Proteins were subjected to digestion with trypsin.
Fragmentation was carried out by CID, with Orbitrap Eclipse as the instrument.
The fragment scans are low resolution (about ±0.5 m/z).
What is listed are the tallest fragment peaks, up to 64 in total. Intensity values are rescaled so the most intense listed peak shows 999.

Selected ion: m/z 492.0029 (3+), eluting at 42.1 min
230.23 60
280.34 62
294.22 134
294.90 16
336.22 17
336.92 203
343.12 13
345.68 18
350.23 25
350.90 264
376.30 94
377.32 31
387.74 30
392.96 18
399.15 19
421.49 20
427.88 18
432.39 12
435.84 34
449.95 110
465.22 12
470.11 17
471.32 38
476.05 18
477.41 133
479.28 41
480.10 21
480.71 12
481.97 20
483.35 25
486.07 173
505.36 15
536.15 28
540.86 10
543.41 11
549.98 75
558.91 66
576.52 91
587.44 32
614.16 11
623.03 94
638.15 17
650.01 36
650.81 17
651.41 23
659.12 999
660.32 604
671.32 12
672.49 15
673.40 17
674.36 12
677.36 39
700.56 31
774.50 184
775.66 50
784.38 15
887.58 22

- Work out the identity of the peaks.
  y1 +K[+229.1629]	376.30
y3 +SL	576.52
y4 +T	677.36
y5 +P	774.50
y5(2+)	387.74
y6 +L	887.58
b1 +[+229.1629]-K[+229.1629]	587.44
b1(2+)	294.22
b2 +L	700.56
b2(2+)	350.90
b4(2+) +PT	449.95
b6(2+) +SL	549.98
y2-H2O	471.32
precursor-H2O(3+)	486.07
y1 13C	377.32
y5 13C	775.66

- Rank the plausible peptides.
  [+229.1629]-K[+229.1629]LPTSLK[+229.1629]
Match confidence: fairly high, 95%

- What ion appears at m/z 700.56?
  That's b2 at m/z 700.56, in other words the first 2 residues (KL), charge 1+.

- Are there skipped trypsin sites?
  1 found, after K1.

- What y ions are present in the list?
  y1, y3, y4, y5 and y6.

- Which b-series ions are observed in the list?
  b1, b2, b4 and b6.